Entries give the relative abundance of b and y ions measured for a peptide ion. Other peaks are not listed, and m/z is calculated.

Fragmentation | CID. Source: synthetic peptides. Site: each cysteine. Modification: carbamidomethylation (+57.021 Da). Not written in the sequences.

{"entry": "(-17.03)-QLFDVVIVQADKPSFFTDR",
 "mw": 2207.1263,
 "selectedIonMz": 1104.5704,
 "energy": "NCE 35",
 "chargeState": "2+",
 "mz": [372.192, 391.194, 487.219, 538.262, 556.772, 586.287, 592.291, 656.320, 670.366, 685.330, 705.854, 762.409, 772.362, 798.440, 811.930, 835.943, 861.465, 869.415, 897.508, 909.477, 918.978, 960.001, 992.512, 997.510, 1017.515, 1025.567, 1049.054, 1096.604, 1112.537, 1183.574, 1211.631, 1311.633, 1410.701, 1436.778, 1523.810, 1622.854, 1721.922],
 "intensity": [6, 2, 62, 5, 1, 88, 2, 3, 2, 78, 11, 17, 5, 36, 11, 2, 43, 100, 13, 2, 3, 6, 4, 88, 1, 7, 4, 1, 17, 47, 2, 51, 64, 1, 37, 12, 1],
 "ion": ["b3", "y3", "b4", "y4", "y9^2+", "b5", "y10^2+", "y11^2+", "b12^2+", "y5", "y12^2+", "b14^2+", "y6", "b7", "y14^2+", "b15^2+", "y15^2+", "y7", "b8", "b16^2+", "y16^2+", "b17^2+", "y17^2+", "y8", "b18^2+", "b9", "y18^2+", "b10", "y9", "y10", "b11", "y11", "y12", "b13", "b14", "y14", "y15"]}

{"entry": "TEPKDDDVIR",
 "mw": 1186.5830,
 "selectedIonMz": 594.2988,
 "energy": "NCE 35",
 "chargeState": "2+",
 "mz": [231.098, 387.271, 430.727, 456.245, 479.254, 502.298, 571.272, 617.325, 732.352, 801.326, 860.447, 957.500],
 "intensity": [2, 4, 1, 1, 100, 2, 3, 2, 8, 2, 1, 12],
 "ion": ["b2", "y3", "y7^2+", "b4", "y8^2+", "y4", "b5", "y5", "y6", "b7", "y7", "y8"]}

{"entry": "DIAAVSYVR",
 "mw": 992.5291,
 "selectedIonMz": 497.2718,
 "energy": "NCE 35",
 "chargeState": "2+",
 "mz": [175.119, 229.118, 274.187, 300.155, 371.193, 383.216, 437.251, 439.758, 470.261, 524.283, 557.293, 623.351, 694.388, 720.356, 765.425, 819.425],
 "intensity": [4, 35, 9, 29, 47, 7, 21, 2, 63, 83, 17, 62, 35, 3, 100, 8],
 "ion": ["y1", "b2", "y2", "b3", "b4", "y7^2+", "y3", "y8^2+", "b5", "y4", "b6", "y5", "y6", "b7", "y7", "b8"]}

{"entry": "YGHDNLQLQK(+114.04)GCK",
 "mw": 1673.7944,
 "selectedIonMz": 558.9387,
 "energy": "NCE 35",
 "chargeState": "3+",
 "mz": [221.092, 303.655, 307.143, 350.656, 358.151, 364.165, 367.684, 414.685, 424.226, 471.227, 473.178, 488.256, 535.257, 544.798, 587.221, 601.819, 606.303, 656.326, 684.836, 700.305, 727.862, 734.361, 756.373, 764.852, 828.363, 847.445, 941.448, 975.504, 1069.506],
 "intensity": [4, 6, 13, 15, 46, 69, 13, 50, 65, 42, 21, 12, 12, 13, 19, 19, 100, 46, 12, 42, 17, 79, 23, 42, 60, 85, 25, 6, 12],
 "ion": ["b2", "y4^2+", "y2", "b6^2+", "b3", "y3", "y5^2+", "b7^2+", "y6^2+", "b8^2+", "b4", "y7^2+", "b9^2+", "y8^2+", "b5", "y9^2+", "y4", "b10^2+", "b11^2+", "b6", "y11^2+", "y5", "y12^2+", "b12^2+", "b7", "y6", "b8", "y7", "b9"]}

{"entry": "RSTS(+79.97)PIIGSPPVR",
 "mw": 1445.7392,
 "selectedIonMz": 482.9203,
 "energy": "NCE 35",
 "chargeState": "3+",
 "mz": [175.119, 186.124, 234.650, 244.140, 256.597, 274.187, 278.166, 305.123, 306.677, 361.665, 363.219, 371.240, 418.207, 419.761, 446.718, 468.293, 490.234, 512.186, 538.760, 555.325, 602.310, 609.239, 612.346, 636.821, 722.323, 725.430, 835.407, 892.429, 979.461],
 "intensity": [2, 1, 21, 2, 86, 1, 7, 8, 6, 14, 35, 10, 72, 5, 72, 78, 11, 9, 2, 35, 9, 11, 100, 2, 93, 13, 12, 5, 1],
 "ion": ["y1", "y3^2+", "y4^2+", "b2", "b4^2+", "y2", "y5^2+", "b5^2+", "y6^2+", "b6^2+", "y7^2+", "y3", "b7^2+", "y8^2+", "b8^2+", "y4", "b9^2+", "b4", "b10^2+", "y5", "y11^2+", "b5", "y6", "b12^2+", "b6", "y7", "b7", "b8", "b9"]}

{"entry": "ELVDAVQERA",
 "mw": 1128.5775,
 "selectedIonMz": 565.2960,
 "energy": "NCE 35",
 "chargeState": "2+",
 "mz": [243.134, 246.156, 337.185, 342.202, 375.199, 394.698, 444.233, 457.229, 500.775, 503.257, 520.772, 528.266, 602.326, 627.335, 673.363, 755.393, 788.390, 884.436, 887.458],
 "intensity": [13, 10, 1, 7, 27, 3, 16, 9, 4, 100, 71, 18, 51, 15, 27, 7, 69, 4, 24],
 "ion": ["b2", "y2", "y6^2+", "b3", "y3", "y7^2+", "y8^2+", "b4", "y9^2+", "y4", "b9^2+", "b5", "y5", "b6", "y6", "b7", "y7", "b8", "y8"]}

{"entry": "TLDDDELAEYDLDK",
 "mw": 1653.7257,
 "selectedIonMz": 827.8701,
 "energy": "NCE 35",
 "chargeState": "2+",
 "mz": [262.140, 330.166, 375.224, 427.201, 445.193, 490.251, 560.220, 653.314, 689.262, 720.804, 777.346, 782.357, 802.346, 853.394, 873.384, 966.478, 1002.426, 1095.520, 1165.490, 1210.547, 1280.516, 1325.574, 1393.601, 1440.601, 1508.627],
 "intensity": [4, 4, 6, 1, 4, 22, 9, 56, 11, 5, 3, 62, 21, 100, 13, 46, 19, 20, 14, 17, 8, 18, 6, 79, 8],
 "ion": ["y2", "b3", "y3", "y7^2+", "b4", "y4", "b5", "y5", "b6", "y12^2+", "y13^2+", "y6", "b7", "y7", "b8", "y8", "b9", "y9", "b10", "y10", "b11", "y11", "b12", "y12", "b13"]}

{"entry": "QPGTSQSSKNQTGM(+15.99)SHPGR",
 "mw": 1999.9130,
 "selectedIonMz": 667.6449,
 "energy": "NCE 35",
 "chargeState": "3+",
 "mz": [329.193, 350.663, 429.698, 466.252, 550.749, 553.284, 572.273, 614.796, 651.308, 658.312, 701.828, 757.341, 765.858, 768.341, 809.374, 836.871, 858.389, 859.897, 885.397, 888.408, 936.935],
 "intensity": [100, 6, 17, 22, 28, 22, 6, 56, 33, 56, 50, 67, 44, 11, 56, 17, 39, 11, 6, 67, 6],
 "ion": ["y3", "y6^2+", "y8^2+", "y4", "y10^2+", "y5", "b11^2+", "y11^2+", "b13^2+", "y12^2+", "y13^2+", "y7", "y14^2+", "b15^2+", "y15^2+", "b16^2+", "y8", "y16^2+", "b17^2+", "y17^2+", "y18^2+"]}

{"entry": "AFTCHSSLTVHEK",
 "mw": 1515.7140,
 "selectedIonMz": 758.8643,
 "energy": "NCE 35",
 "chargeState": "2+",
 "mz": [276.155, 320.160, 413.214, 480.191, 503.227, 512.283, 519.272, 599.288, 613.330, 617.250, 621.290, 649.812, 685.812, 704.282, 723.346, 726.414, 791.314, 813.446, 900.479, 904.398, 1005.446, 1037.537, 1104.514, 1197.568, 1241.573, 1298.616, 1370.616],
 "intensity": [10, 4, 36, 3, 2, 15, 12, 33, 36, 21, 31, 77, 100, 26, 17, 22, 8, 37, 71, 28, 15, 58, 36, 14, 29, 7, 4],
 "ion": ["y2", "b3", "y3", "b4", "b9^2+", "y4", "y9^2+", "y10^2+", "y5", "b5", "b11^2+", "y11^2+", "b12^2+", "b6", "y12^2+", "y6", "b7", "y7", "y8", "b8", "b9", "y9", "b10", "y10", "b11", "y11", "b12"]}

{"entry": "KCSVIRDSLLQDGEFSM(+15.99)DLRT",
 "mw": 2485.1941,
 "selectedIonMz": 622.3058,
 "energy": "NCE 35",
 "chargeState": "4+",
 "mz": [276.167, 369.676, 389.251, 430.226, 434.240, 443.210, 472.582, 491.589, 504.278, 530.284, 534.603, 583.626, 586.826, 588.317, 612.637, 633.635, 650.856, 651.313, 699.991, 708.369, 714.327, 736.880, 738.345, 786.707, 789.719, 801.401, 874.935, 885.413, 918.451, 1049.483],
 "intensity": [8, 5, 4, 1, 11, 18, 2, 5, 7, 8, 10, 8, 18, 7, 2, 3, 12, 17, 5, 8, 1, 9, 45, 1, 100, 49, 22, 8, 3, 10],
 "ion": ["y2", "y6^2+", "y3", "b7^2+", "b11^3+", "y7^2+", "b12^3+", "b13^3+", "y4", "b9^2+", "b14^3+", "b15^3+", "b10^2+", "b5", "b16^3+", "y16^3+", "b11^2+", "y5", "b18^3+", "b12^2+", "y12^2+", "b13^2+", "y6", "y20^3+", "b20^3+", "b14^2+", "b15^2+", "y7", "b16^2+", "b18^2+"]}

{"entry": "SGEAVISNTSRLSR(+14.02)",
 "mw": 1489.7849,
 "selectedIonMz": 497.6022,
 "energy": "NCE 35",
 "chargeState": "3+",
 "mz": [274.103, 276.167, 316.696, 345.140, 367.219, 389.251, 424.241, 444.209, 467.757, 524.299, 551.778, 557.293, 573.833, 608.320, 609.352, 644.325, 673.873, 702.384, 758.368],
 "intensity": [6, 2, 3, 9, 7, 2, 12, 22, 37, 100, 2, 7, 36, 4, 46, 8, 10, 1, 1],
 "ion": ["b3", "y2", "y5^2+", "b4", "y6^2+", "y3", "y7^2+", "b5", "y8^2+", "y9^2+", "b11^2+", "b6", "y10^2+", "b12^2+", "y11^2+", "b7", "y12^2+", "y13^2+", "b8"]}

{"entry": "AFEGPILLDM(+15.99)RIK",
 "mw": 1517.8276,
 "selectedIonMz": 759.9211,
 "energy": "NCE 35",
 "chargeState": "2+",
 "mz": [416.298, 557.836, 563.333, 586.347, 615.314, 630.326, 650.868, 678.360, 724.403, 728.398, 791.444, 841.482, 904.528, 956.509, 1017.612, 1114.665, 1171.687, 1300.729, 1372.729],
 "intensity": [1, 6, 20, 18, 4, 2, 11, 10, 3, 100, 10, 5, 9, 9, 1, 5, 4, 1, 3],
 "ion": ["y3", "y9^2+", "y4", "y10^2+", "b6", "b11^2+", "y11^2+", "y5", "y12^2+", "b7", "y6", "b8", "y7", "b9", "y8", "y9", "y10", "y11", "b12"]}

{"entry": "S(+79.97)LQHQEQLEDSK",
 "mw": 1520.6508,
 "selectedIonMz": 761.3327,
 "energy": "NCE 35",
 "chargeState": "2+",
 "mz": [234.145, 281.090, 349.172, 409.148, 424.703, 466.187, 478.214, 488.733, 522.729, 546.207, 557.262, 587.250, 591.298, 621.291, 674.266, 677.833, 688.280, 719.357, 803.308, 848.400, 931.367, 976.458, 1044.451, 1113.517, 1173.494, 1288.521, 1375.553],
 "intensity": [33, 2, 23, 5, 2, 2, 16, 2, 3, 11, 91, 3, 24, 17, 16, 41, 5, 17, 12, 28, 12, 30, 10, 100, 19, 42, 6],
 "ion": ["y2", "b2", "y3", "b3", "y7^2+", "b7^2+", "y4", "y8^2+", "b8^2+", "b4", "y9^2+", "b9^2+", "y5", "y10^2+", "b5", "y11^2+", "b11^2+", "y6", "b6", "y7", "b7", "y8", "b8", "y9", "b9", "b10", "b11"]}

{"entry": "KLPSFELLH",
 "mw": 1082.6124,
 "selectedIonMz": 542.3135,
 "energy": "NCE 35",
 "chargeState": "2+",
 "mz": [156.077, 242.186, 269.161, 382.245, 421.724, 478.266, 511.287, 658.356, 702.382, 745.388, 815.466, 842.441, 928.550, 955.525],
 "intensity": [3, 14, 1, 2, 28, 17, 3, 3, 1, 4, 2, 100, 17, 13],
 "ion": ["y1", "b2", "y2", "y3", "y7^2+", "y8^2+", "y4", "y5", "b6", "y6", "b7", "y7", "b8", "y8"]}